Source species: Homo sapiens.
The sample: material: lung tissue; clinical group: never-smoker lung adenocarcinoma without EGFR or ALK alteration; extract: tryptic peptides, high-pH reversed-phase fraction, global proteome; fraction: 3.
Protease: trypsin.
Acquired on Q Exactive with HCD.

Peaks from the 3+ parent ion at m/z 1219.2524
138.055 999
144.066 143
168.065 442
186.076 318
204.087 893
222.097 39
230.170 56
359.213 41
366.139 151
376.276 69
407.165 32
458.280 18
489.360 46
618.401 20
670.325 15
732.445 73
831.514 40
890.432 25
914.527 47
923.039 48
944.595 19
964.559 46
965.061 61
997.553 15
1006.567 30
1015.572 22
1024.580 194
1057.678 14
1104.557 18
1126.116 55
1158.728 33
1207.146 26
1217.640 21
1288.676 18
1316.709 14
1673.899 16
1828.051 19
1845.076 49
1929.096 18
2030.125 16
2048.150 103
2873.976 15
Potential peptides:
  (+229.16)-EVNDTLLVNELK(+229.16) with an N-glycan of about 1810 Da, composition not settled, taking the precursor as the M+1 isotope peak, probability 90%
Observed mass: 3654.735 Da
Interpreted peaks: y1 +K(+229.16) at 376.276; y2 +L at 489.360; y3 +E at 618.401; y4 +N at 732.445; y5 +V at 831.514; y6 +L at 944.595; y7 +L at 1057.678; y8 +T at 1158.728; b1 +(+229.16)-E at 359.213; b2 +V at 458.280; b4-17 at 670.325; ox HexNAc fragment at 138.055; ox HexNAc fragment at 144.066; ox HexNAc-2H2O at 168.065; ox HexNAc-H2O at 186.076; ox HexNAc at 204.087; ox HexHexNAc at 366.139; Y0^2 at 923.039; Y1^2 at 1024.580; Y2^2 at 1126.116; Y3^2 at 1207.146; Y0 at 1845.076; Y1 at 2048.150; cleaved tag at 230.170